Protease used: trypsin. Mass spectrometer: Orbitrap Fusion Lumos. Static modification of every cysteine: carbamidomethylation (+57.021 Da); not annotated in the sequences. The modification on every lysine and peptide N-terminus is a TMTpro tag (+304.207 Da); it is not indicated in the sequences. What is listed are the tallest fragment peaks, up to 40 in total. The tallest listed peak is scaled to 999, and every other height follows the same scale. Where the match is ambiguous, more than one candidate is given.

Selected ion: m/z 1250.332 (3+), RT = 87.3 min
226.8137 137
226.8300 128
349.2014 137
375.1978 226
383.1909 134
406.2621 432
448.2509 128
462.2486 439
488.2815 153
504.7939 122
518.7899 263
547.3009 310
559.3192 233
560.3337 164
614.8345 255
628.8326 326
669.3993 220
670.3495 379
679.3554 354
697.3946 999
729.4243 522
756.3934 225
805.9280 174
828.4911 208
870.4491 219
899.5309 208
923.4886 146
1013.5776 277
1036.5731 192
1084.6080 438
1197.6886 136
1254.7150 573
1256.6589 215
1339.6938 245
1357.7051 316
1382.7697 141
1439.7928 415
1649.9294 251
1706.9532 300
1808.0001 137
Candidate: TPGHPEIGYTPGVETTTGPLGQGLANAVGLAIAER (0.99)
Modifications: only the fixed ones
Chemical formula: C159[13C]7H267N43[15N]2O53
Theoretical neutral mass: 3747.9756 Da
Intensity explained: 93%
Backbone bonds with an ion: 26 of 34
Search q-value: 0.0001
Stretches of unproven order: P2-G3, P5-E6, P11-G12, P19-L20, G29-L30, A33-R35
Marked peaks:
mz,ion
697.39,b4
1254.72,y13
729.42,y7
462.25,b6++
1084.61,y11
406.26,b1
1439.79,y15
670.35,b10-H2O++
679.36,b10++
628.83,b9++
1357.71,b10
547.30,b8++
1706.95,y18
1013.58,y10
518.79,b7++
1649.93,y17
1339.69,b10-H2O
559.32,y5
375.20,y3
756.39,b12++
669.40,a4
870.45,b14++
1256.66,b9
828.49,y8
899.53,y9
1036.57,b7
805.93,b13++
560.33,b3
488.28,y4
923.49,b6
1382.77,y14
349.20,b4++
1808.00,y19
1197.69,y12
383.19,int PGVE